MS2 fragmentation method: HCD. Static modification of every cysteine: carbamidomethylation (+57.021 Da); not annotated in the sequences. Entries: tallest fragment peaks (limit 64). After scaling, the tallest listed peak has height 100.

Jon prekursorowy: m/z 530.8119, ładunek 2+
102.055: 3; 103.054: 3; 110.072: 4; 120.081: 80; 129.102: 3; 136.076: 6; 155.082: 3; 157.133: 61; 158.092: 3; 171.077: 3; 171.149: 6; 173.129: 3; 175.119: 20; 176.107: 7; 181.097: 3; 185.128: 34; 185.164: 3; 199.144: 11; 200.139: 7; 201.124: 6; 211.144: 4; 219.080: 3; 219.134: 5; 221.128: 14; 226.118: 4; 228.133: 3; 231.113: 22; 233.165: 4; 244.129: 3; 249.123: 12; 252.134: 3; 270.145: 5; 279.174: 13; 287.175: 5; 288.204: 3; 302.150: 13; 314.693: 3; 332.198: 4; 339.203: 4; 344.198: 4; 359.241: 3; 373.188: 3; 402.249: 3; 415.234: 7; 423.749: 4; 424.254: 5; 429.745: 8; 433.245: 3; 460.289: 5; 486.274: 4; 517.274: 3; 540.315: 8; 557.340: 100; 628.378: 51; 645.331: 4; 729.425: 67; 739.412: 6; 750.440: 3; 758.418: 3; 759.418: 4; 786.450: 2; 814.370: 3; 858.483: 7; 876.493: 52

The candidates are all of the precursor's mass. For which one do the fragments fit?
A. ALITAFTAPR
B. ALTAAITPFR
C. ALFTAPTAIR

ALFTAPTAIR, choice C.

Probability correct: 0.99
Peaks accounted for: 120.08 (Imm-F), 157.13 (a2), 158.09 (y1-NH3), 175.12 (y1), 185.13 (b2), 221.13 (FT-CO internal), 231.11 (FT-H2O internal), 249.12 (FT internal), 252.13 (TAP-H2O internal), 270.15 (TAP internal), 279.17 (y5 2+), 288.20 (y2), 314.69 (y6 2+), 332.20 (b3), 359.24 (y3), 415.23 (b4-H2O), 429.75 (y8-H2O 2+), 433.25 (b4), 460.29 (y4), 486.27 (b5-H2O), 540.32 (y5-NH3), 557.34 (y5), 628.38 (y6), 729.43 (y7), 858.48 (y8-H2O), 876.49 (y8)